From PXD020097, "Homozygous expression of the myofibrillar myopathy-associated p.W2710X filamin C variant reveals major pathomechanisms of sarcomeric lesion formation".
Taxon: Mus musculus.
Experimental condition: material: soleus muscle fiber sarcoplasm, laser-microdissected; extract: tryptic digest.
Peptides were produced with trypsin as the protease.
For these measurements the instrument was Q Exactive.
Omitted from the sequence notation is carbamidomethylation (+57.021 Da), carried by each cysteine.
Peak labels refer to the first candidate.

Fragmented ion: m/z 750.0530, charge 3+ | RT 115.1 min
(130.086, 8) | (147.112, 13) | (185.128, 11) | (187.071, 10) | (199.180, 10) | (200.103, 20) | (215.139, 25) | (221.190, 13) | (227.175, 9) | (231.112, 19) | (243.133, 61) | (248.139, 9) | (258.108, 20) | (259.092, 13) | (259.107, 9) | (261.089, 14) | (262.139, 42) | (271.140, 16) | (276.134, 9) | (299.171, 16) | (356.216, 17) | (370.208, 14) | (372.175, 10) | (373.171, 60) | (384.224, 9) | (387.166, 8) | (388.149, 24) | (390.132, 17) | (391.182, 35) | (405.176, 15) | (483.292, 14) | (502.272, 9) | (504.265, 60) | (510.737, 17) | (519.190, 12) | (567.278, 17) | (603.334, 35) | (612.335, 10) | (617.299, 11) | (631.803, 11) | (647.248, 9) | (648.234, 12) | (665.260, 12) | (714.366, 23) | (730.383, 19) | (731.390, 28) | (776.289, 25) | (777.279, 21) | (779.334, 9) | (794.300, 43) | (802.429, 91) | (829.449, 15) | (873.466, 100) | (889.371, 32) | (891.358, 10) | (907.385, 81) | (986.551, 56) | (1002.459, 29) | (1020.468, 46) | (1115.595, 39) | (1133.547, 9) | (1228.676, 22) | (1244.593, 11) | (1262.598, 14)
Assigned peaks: 147.112 y1; 262.139 y2; 391.182 y3; 504.265 y4; 603.334 y5; 731.390 y6; 802.429 y7; 873.466 y8; 986.551 y9; 1115.595 y10; 1228.676 y11; 276.134 b2; 405.176 b3; 665.260 b5; 794.300 b6; 907.385 b7; 1020.468 b8; 1133.547 b9; 1262.598 b10; 130.086 y1-NH3; 373.171 y3-H2O; 714.366 y6-NH3; 259.107 b2-NH3; 387.166 b3-H2O; 388.149 b3-NH3; 519.190 b4-NH3; 647.248 b5-H2O; 648.234 b5-NH3; 776.289 b6-H2O; 777.279 b6-NH3; 889.371 b7-H2O; 1002.459 b8-H2O; 1244.593 b10-H2O; 248.139 a2; 185.128 LA internal; 199.180 LI-CO internal; 200.103 AQ internal; 215.139 EL-CO internal; 227.175 LI internal; 243.133 EL internal; 259.092 EE internal; 261.089 EM internal; 271.140 AAQ internal; 299.171 AQV internal; 356.216 ELI internal; 370.208 AAQV internal; 372.175 EEL internal; 384.224 LAAQ internal; 390.132 EME internal
Likeliest peptide: QFEMEELILELAAQVLEDK [99%]
PTMs: none
Theoretical neutral mass: 2247.1345 Da
Share of listed intensity explained: 86%
Bonds covered: 16 of 18